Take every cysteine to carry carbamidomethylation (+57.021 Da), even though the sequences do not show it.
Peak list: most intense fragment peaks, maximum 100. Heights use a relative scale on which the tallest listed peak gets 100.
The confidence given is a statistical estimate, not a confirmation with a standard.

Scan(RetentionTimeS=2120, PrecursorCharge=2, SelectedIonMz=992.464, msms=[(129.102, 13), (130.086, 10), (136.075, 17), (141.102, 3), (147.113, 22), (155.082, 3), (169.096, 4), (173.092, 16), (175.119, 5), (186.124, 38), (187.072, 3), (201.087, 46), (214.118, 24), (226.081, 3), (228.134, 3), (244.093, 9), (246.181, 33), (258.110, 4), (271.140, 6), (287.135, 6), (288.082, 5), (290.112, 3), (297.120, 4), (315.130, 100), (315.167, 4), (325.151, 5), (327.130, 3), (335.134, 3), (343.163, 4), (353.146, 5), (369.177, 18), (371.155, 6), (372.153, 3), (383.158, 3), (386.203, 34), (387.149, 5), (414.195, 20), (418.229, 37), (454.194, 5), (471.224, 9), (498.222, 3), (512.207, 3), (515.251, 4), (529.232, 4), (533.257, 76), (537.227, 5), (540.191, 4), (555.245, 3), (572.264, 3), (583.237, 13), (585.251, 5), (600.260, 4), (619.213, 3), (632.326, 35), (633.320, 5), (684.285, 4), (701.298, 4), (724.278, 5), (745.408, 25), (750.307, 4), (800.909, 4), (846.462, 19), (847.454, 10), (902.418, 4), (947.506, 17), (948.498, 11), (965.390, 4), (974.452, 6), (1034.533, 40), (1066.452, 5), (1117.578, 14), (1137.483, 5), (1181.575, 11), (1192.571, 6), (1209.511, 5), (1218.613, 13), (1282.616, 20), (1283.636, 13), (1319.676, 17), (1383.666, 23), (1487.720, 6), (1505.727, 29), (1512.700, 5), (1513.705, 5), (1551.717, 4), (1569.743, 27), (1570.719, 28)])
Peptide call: AENVGETTM[Oxidation]STTLVNGDTK
Estimated probability: 99%
Monoisotopic mass: 1982.9103 Da
Bonds covered: 10 of 18
Residues the ladder does not order: A1-E2, T8-S10, T12-L13, V14-T18
Fragment matches:
- y1, 147.113
- y6, 633.320
- y8, 847.454
- y9, 948.498
- y12, 1283.636
- y14, 1513.705
- y15, 1570.719
- b2, 201.087
- b3, 315.130
- b4, 414.195
- b5, 471.224
- b6, 600.260
- b7, 701.298
- b11, 1137.483
- y1-H2O, 129.102
- y1-NH3, 130.086
- b3-H2O, 297.120
- b5-NH3, 454.194
- b6-NH3, 583.237
- b7-NH3, 684.285
- a2, 173.092
- a3, 287.135
- a4, 386.203
- a6, 572.264
- int. NVG, 271.140
- int. ENV-H2O, 325.151
- int. ENV, 343.163

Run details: The protease here was trypsin. Data were collected with HCD fragmentation on Q Exactive Plus.